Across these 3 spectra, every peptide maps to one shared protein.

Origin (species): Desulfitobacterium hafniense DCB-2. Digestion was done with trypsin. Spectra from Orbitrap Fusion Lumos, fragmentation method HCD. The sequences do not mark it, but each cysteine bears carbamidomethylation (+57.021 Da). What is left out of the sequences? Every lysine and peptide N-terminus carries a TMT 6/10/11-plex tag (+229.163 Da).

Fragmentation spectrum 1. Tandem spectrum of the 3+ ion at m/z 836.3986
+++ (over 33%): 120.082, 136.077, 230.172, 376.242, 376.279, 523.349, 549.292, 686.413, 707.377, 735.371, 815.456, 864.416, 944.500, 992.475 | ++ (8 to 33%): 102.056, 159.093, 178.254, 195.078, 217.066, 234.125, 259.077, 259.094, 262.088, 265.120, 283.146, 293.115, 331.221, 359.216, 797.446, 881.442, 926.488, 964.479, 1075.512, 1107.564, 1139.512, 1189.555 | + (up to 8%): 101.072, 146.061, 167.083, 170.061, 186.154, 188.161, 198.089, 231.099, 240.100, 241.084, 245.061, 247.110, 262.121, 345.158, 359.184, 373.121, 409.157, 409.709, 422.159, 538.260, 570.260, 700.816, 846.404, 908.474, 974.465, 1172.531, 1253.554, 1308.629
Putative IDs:
1. EW[Trp->Kynurenin]WEQM[Oxidation]NFYEEYFK, 90%
Annotation: 101.072 -> immonium Q; 102.056 -> immonium E; 120.082 -> immonium F; 136.077 -> immonium Y; 159.093 -> immonium W; 230.172 -> whole tag; 231.099 -> internal EE-CO; 234.125 -> internal NF-CO; 241.084 -> internal EE-H2O; 259.094 -> internal EE; 262.088 -> internal M[Oxidation]N; 262.121 -> internal NF; 265.120 -> internal YE-CO; 293.115 -> internal YE; 331.221 -> a1; 359.216 -> b1; 376.279 -> y1; 409.157 -> internal M[Oxidation]NF; 422.159 -> internal YEE; 523.349 -> y2; 549.292 -> b2; 686.413 -> y3; 707.377 -> a3; 735.371 -> b3; 797.446 -> y4-H2O; 815.456 -> y4; 846.404 -> b4-H2O; 864.416 -> b4; 926.488 -> y5-H2O; 944.500 -> y5; 964.479 -> a5; 974.465 -> b5-H2O; 992.475 -> b5; 1075.512 -> b6-CH4SO; 1107.564 -> y6; 1139.512 -> b6; 1189.555 -> b7-CH4SO; 1253.554 -> b7

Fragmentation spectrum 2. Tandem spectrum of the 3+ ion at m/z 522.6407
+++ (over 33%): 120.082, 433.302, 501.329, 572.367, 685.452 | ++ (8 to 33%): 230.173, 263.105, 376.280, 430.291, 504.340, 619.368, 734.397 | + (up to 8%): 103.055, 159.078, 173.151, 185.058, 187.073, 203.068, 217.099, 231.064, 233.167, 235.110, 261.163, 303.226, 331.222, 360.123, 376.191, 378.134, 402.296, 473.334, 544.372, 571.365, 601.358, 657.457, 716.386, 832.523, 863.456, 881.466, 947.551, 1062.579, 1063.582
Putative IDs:
1. TVAALFDDAGK, 99%
Annotation: 120.082 -> immonium F; 159.078 -> internal DA-CO; 187.073 -> internal DA; 203.068 -> internal DD-CO; 230.173 -> whole tag; 231.064 -> internal DD; 233.167 -> internal LF-CO; 235.110 -> internal FD-CO; 261.163 -> internal LF; 263.105 -> internal FD; 303.226 -> a1; 331.222 -> b1; 376.191 -> internal LFD; 376.280 -> y1; 378.134 -> internal FDD; 402.296 -> a2; 430.291 -> b2; 433.302 -> y2; 473.334 -> a3; 501.329 -> b3; 504.340 -> y3; 544.372 -> a4; 572.367 -> b4; 601.358 -> y4-H2O; 619.368 -> y4; 657.457 -> a5; 685.452 -> b5; 716.386 -> y5-H2O; 734.397 -> y5; 832.523 -> b6; 863.456 -> y6-H2O; 881.466 -> y6; 947.551 -> b7; 1062.579 -> b8; 1063.582 -> b8 13C

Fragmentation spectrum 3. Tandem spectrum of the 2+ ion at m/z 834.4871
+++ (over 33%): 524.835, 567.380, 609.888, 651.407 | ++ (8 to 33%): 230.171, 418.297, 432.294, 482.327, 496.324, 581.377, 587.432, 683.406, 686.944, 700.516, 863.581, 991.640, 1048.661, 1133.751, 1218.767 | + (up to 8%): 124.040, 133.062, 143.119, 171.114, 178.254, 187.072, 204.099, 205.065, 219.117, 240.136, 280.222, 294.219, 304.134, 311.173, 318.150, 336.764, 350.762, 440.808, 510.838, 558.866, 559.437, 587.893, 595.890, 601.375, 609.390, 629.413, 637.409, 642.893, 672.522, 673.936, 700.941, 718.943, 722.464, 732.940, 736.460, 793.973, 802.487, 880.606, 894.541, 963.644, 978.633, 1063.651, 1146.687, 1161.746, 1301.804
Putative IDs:
1. KLYQGIGM[Oxidation]VAN, 99%
Annotation: 133.062 -> y1; 143.119 -> internal GI-CO; 171.114 -> internal GI; 187.072 -> y2-NH3; 204.099 -> y2; 205.065 -> internal GM[Oxidation]; 230.171 -> whole tag; 304.134 -> internal GM[Oxidation]V; 318.150 -> internal IGM[Oxidation]; 524.835 -> b5²⁺; 559.437 -> a1; 581.377 -> b6²⁺; 587.432 -> b1; 601.375 -> b7-NH3²⁺; 609.888 -> b7²⁺; 672.522 -> a2; 683.406 -> b8²⁺; 700.516 -> b2; 732.940 -> b9²⁺; 802.487 -> parent-CH4SO²⁺; 863.581 -> b3; 963.644 -> a4; 991.640 -> b4; 1048.661 -> b5; 1133.751 -> a6; 1161.746 -> b6; 1218.767 -> b7; 1301.804 -> b8-CH4SO

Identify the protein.
Peptidoglycan-binding LysM (Dhaf_2242, B8FSR2).

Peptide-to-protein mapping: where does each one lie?
KLYQGIGMVAN (140-150), TVAALFDDAGK (168-178), EWWEQMNFYEEYFK (239-252).

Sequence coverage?
Coverage = 36/334 residues = 11%.